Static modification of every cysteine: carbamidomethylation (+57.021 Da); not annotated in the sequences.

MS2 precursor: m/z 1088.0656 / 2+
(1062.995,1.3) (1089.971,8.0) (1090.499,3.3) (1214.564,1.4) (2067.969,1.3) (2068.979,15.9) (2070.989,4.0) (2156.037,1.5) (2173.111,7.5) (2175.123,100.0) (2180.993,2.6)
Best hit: VVNRANTVQEATFQMELPK
Assignment confidence: 0.60
What each peak is: 2175.123 [precursor]

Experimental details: This one is from Homo sapiens. Proteins were subjected to digestion with trypsin. Instrument: maXis.